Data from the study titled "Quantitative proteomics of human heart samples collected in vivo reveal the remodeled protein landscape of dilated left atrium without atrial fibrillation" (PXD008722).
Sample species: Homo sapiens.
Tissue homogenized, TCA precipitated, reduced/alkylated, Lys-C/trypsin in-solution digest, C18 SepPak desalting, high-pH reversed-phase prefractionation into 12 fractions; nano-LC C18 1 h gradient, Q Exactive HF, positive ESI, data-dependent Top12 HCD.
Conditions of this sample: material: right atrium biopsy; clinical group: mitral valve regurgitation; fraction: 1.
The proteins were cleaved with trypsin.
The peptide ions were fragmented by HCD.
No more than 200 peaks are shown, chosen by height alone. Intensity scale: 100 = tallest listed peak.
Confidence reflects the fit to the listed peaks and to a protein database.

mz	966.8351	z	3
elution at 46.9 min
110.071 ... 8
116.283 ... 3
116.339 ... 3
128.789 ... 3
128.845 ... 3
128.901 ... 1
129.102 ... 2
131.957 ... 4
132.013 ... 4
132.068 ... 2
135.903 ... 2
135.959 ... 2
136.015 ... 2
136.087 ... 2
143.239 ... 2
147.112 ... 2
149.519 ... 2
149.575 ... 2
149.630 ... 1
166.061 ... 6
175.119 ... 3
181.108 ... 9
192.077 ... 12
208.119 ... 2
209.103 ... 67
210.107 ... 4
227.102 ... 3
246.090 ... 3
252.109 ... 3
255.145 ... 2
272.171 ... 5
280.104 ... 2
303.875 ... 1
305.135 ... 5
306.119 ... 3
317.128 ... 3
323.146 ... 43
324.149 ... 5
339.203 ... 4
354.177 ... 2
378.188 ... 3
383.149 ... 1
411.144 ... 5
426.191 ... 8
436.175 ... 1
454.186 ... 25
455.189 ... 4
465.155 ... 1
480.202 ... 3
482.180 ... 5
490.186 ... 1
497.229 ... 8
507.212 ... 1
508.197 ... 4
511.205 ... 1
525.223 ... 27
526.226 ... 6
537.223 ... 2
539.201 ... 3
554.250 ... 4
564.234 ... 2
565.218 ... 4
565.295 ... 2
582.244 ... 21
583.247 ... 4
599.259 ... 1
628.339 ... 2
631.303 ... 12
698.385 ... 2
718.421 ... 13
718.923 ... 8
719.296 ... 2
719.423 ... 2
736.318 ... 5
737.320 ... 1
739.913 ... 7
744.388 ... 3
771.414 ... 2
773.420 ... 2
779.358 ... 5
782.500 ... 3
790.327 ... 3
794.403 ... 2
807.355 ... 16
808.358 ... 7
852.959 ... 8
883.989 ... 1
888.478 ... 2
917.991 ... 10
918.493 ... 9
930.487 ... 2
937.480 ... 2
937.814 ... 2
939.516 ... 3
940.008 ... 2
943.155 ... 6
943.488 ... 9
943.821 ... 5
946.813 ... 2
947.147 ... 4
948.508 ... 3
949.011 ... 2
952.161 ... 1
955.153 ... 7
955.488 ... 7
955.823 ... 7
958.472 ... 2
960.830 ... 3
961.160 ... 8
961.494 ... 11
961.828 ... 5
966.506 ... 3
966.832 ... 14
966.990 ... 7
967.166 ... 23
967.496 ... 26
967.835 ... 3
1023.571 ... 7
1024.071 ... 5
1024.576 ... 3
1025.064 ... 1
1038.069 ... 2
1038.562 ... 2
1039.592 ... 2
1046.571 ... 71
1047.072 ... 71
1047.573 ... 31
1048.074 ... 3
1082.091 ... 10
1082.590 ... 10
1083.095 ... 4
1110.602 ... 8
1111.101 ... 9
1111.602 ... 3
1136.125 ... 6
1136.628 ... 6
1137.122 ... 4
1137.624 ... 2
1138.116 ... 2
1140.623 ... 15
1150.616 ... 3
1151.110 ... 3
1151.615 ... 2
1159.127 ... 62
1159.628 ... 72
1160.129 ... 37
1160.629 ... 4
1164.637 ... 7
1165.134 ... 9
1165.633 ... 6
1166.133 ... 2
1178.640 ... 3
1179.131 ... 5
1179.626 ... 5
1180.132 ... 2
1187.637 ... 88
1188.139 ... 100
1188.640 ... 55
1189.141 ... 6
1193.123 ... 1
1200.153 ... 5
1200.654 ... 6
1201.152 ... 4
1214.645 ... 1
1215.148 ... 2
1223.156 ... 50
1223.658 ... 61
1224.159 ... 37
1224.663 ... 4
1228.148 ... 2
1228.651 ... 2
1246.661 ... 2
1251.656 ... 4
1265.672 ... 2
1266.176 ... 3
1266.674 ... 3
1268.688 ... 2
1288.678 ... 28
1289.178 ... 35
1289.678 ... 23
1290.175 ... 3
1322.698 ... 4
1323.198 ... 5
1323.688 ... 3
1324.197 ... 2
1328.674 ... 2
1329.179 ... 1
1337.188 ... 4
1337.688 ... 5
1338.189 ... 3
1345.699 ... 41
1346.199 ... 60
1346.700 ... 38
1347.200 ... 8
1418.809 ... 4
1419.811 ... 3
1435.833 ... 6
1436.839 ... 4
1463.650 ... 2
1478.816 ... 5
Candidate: AHNMAGPGAPVTTT(+27.99)EPVTVQEILQRPR (confidence 0.30) or AHNMAGPGAPVT(+27.99)TTEPVTVQEILQRPR (confidence 0.30) or AHNMAGPGAPVTT(+27.99)TEPVTVQEILQRPR (confidence 0.30)
The site of the modification is ambiguous.
Observed mass: 2897.483 Da
Fragment assignments (first sequence): y1 175.119 | y2 272.171 | y6 782.500 | y8 1039.592 | y12 1435.833 | y12^2+ 718.421 | y16^2+ 948.508 | y18^2+ 1046.571 | y19^2+ 1082.091 | y20^2+ 1110.602 | y21^2+ 1159.127 | y22^2+ 1187.637 | y23^2+ 1223.156 | y24^2+ 1288.678 | y25^2+ 1345.699 | y26^3+ 943.155 | b2 209.103 | b3 323.146 | b4 454.186 | b5 525.223 | b6 582.244 | b8 736.318 | b9 807.355 | b15 1463.650 | y2-17 255.145 | y12-17 1418.809 | y21-17^2+ 1150.616 | y22-18^2+ 1178.640 | y22-17^2+ 1179.131 | y23-17^2+ 1214.645 | y25-17^2+ 1337.188 | b3-18 305.135 | b3-17 306.119 | b4-18 436.175 | b5-18 507.212 | b5-17 508.197 | b6-18 564.234 | b6-17 565.218 | b8-17 719.296 | b9-17 790.327 | a2 181.108 | a4 426.191 | a5 497.229 | a6 554.250 | a9 779.358 | parent-18^3+ 960.830 | parent-17^3+ 961.160 | parent^3+ 966.832 | EP internal 227.102 | NM internal 246.090 | HN internal 252.109 | NMA internal 317.128 | HNM internal 383.149 | immonium H 110.071 | b2 iso1 210.107 | b3 iso1 324.149 | b4 iso1 455.189 | b5 iso1 526.226 | b6 iso1 583.247 | y12^2+ iso1 718.923 | y12^2+ iso2 719.423 | b8 iso1 737.320 | b9 iso1 808.358 | y26^3+ iso1 943.488 | y26^3+ iso2 943.821 | y16^2+ iso1 949.011 | parent-17^3+ iso1 961.494 | parent-17^3+ iso2 961.828 | parent^3+ iso1 967.166 | parent^3+ iso2 967.496 | parent^3+ iso3 967.835 | y18^2+ iso1 1047.072 | y18^2+ iso2 1047.573 | y18^2+ iso3 1048.074 | y19^2+ iso1 1082.590 | y19^2+ iso2 1083.095 | y20^2+ iso1 1111.101 | y20^2+ iso2 1111.602 | y21-17^2+ iso1 1151.110 | y21-17^2+ iso2 1151.615 | y21^2+ iso1 1159.628 | y21^2+ iso2 1160.129 | y21^2+ iso3 1160.629 | y22-17^2+ iso1 1179.626 | y22-17^2+ iso2 1180.132 | y22^2+ iso1 1188.139 | y22^2+ iso2 1188.640 | y22^2+ iso3 1189.141 | y23-17^2+ iso1 1215.148 | y23^2+ iso1 1223.658 | y23^2+ iso2 1224.159 | y23^2+ iso3 1224.663 | y24^2+ iso1 1289.178 | y24^2+ iso2 1289.678 | y24^2+ iso3 1290.175 | y25-17^2+ iso1 1337.688 | y25-17^2+ iso2 1338.189 | y25^2+ iso1 1346.199 | y25^2+ iso2 1346.700 | y25^2+ iso3 1347.200 | y12-17 iso1 1419.811 | y12 iso1 1436.839